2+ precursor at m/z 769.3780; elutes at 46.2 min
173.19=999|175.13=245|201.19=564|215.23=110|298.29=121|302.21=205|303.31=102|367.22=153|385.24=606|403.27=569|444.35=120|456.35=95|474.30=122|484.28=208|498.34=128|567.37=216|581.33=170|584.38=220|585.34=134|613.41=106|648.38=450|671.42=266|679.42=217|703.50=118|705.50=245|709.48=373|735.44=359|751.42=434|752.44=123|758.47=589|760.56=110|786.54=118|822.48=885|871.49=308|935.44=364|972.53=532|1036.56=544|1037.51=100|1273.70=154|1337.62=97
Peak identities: {"173.19": "a2", "822.48": "y7", "385.24": "b4-H2O", "403.27": "b4", "201.19": "b2", "1036.56": "y9", "648.38": "y5", "935.44": "y8", "735.44": "y6", "175.13": "y1", "484.28": "b5-H2O", "474.30": "a5", "760.56": "parent-H2O++", "1037.51": "y9 13C", "1337.62": "y12"}
Possible sequences:
#1 TVSDVTLSSPTM(ox)QR 0.99
Elemental formula: C62H108N18O25S
Monoisotopic mass: 1536.7454 Da
Mass error: -2.6 ppm
Explained intensity: 54%
Bond coverage: 8 of 13
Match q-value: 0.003
Termini: one end was not made by the enzyme
Order not fixed by the main ion series: T1-V2, S3-D4, P10-Q13

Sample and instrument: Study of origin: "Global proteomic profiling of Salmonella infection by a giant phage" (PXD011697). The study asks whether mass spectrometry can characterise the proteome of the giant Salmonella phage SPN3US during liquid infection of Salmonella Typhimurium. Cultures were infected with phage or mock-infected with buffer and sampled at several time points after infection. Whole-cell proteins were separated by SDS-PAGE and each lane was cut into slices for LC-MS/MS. Experimental condition: organism: Salmonella enterica serovar Typhimurium; material: cells; medium: M9CA medium with glucose. The proteins underwent trypsin digestion. Acquired on Orbitrap Fusion Lumos. Low-resolution MS/MS; allow 0.5 m/z on fragment masses.